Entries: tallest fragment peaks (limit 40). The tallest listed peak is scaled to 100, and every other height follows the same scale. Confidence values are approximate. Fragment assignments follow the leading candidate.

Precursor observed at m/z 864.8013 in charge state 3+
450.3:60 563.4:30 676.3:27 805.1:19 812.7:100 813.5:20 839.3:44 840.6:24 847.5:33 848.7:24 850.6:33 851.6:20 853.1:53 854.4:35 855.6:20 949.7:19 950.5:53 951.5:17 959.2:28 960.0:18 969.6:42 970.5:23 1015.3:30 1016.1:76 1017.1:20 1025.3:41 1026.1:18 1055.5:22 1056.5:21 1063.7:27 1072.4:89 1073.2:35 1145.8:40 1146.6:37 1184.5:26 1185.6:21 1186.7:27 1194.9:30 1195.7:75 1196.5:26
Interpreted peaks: 450.3 (y4), 563.4 (y5 +L), 676.3 (y6 +L), 839.3 (y7 +Y), 1055.5 (y9 +DT), 1184.5 (y10 +E), 812.7 (y15++), 1025.3 (y19++), 969.6 (b9), 959.2 (b18++), 1072.4 (b20++ +LL), 1145.8 (b21++ +F), 850.6 (b8-H2O), 851.6 (b8-H2O isotope), 970.5 (b9 isotope), 1185.6 (y10 isotope)
Proposed sequence: LLSETPQVTPGATLEDTYLLFVGK (highly likely)
Mods: none | Elemental formula: C119H190N26O38 | Theoretical neutral mass: 2591.3734 Da | Precursor mass error: +3.3 ppm | Intensity explained: 46% | Observed mass: 2591.382 Da | Stretches of unproven order: L1-T5, P6-T9, P10-L14, D16-T17, V22-K24

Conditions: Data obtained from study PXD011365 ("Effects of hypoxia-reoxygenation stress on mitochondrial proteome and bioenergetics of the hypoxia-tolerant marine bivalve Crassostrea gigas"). Taxonomy: Magallana gigas. Experimental condition: material: gill mitochondria; extract: phosphoprotein-enriched mitochondrial proteins. Digestion was done with trypsin. Fragment masses are of low resolution, good to about 0.5 m/z.